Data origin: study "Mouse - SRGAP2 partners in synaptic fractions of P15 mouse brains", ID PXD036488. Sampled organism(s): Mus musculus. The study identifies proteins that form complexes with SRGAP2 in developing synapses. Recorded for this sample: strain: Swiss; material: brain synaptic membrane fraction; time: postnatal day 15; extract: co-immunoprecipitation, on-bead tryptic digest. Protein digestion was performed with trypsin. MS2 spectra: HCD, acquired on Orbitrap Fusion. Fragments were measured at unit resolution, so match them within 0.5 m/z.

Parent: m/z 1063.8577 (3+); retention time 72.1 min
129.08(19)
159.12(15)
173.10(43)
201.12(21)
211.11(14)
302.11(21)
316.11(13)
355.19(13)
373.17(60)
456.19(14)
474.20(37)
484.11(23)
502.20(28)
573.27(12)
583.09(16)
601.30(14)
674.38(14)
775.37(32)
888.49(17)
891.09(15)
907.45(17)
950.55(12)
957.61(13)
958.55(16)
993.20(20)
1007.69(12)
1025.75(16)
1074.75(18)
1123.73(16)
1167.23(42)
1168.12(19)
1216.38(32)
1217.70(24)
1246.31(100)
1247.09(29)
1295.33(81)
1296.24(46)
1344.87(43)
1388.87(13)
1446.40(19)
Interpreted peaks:
474.20	y4
573.27	y5 +V
674.38	y6 +T
775.37	y7 +T
888.49	y8 +I
1123.73	y20 2+
1216.38	y22 2+ +GQ
1295.33	y24 2+ +GT
1344.87	y25 2+ +V
201.12	b2 +SL
316.11	b3 +D
502.20	b5 +GE
601.30	b6 +V
129.08	y1-H2O
456.19	y4-H2O
957.61	y18-H3PO4 2+
993.20	y19-H3PO4 2+
1074.75	y20-H3PO4 2+
1167.23	y22-H3PO4 2+
1217.70	y23-H3PO4 2+
1246.31	y24-H3PO4 2+
1388.87	y27-H3PO4 2+
1446.40	y28-H3PO4 2+
484.11	b5-H2O
173.10	a2
355.19	b4-H2O or y3-H2O
373.17	y3 or b4
Proposed sequence: SLDGEVGTGQYATTKGIS(ph)QTNLITTVTPEK
Posterior probability: 0.30
Also possible: SLDGEVGTGQYATT(ph)KGISQTNLITTVTPEK (0.20); SLDGEVGTGQYAT(ph)TKGISQTNLITTVTPEK (0.20); SLDGEVGTGQYATTKGISQT(ph)NLITTVTPEK (0.20)
Positional isomers that this scan does not fully resolve.
Measured neutral mass: 3188.551 Da